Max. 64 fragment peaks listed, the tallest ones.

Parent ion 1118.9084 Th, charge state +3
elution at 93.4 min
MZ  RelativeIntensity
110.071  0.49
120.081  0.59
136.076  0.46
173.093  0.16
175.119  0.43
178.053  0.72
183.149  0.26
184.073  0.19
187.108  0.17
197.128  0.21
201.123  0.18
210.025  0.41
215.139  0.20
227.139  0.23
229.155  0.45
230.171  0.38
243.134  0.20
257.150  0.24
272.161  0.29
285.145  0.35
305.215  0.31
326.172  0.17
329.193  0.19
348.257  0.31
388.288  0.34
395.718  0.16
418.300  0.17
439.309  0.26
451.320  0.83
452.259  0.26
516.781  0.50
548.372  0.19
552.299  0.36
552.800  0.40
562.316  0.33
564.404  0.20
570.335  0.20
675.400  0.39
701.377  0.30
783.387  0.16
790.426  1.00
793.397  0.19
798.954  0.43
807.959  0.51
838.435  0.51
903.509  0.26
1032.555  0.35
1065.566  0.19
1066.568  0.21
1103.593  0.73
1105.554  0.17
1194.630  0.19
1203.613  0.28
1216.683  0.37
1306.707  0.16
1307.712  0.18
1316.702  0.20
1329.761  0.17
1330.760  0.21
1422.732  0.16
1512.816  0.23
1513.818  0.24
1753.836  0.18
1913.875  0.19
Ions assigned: {"y1 +R": 175.119, "y3 +GP": 329.193, "y5 +QL": 570.335, "y6 +M": 701.377, "y7 +H": 838.435, "y9 +NI": 1065.566, "y11 +LQ": 1306.707, "b2 +[TMTpro]-EQ": 562.316, "b3 +I": 675.400, "b4 +D": 790.426, "b5 +L": 903.509, "b6 +E": 1032.555, "b7 +A": 1103.593, "b8 +L": 1216.683, "b9 +L": 1329.761, "Imm-H": 110.071, "whole tag": 305.215, "y9 isotope": 1066.568, "y11 isotope": 1307.712, "b9 isotope": 1330.760}
Suggested sequence: [TMTpro]-EQIDLEALLLC[Carbamidomethyl]SDEDLQNIHMQLGPR
Estimated probability: 99%
Modified residues: a TMTpro tag on the N-terminus and carbamidomethylation on C11; Precursor error: +3.4 ppm; Cleavages seen: 15 of 25; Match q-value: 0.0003; Protein's organism: Mus musculus

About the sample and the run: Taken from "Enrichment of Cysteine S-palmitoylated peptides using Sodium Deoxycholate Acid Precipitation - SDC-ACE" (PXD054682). The study covers Acyrthosiphon pisum and Mus musculus. The sample: material: tissue membrane protein fraction (pooled TMT mix of six tissues); tmt channels: kidney, heart, brain, liver, brown adipose tissue, white adipose tissue (2 replicates each), tissue mixture; extract: SDC-ACE enriched de-palmitoylated peptides; method: TMTpro labelling, high pH RP fractionation, Orbitrap Exploris 480, HCD; fraction: high pH fraction 05. Proteins were subjected to digestion with trypsin. Ion dissociation was performed by HCD.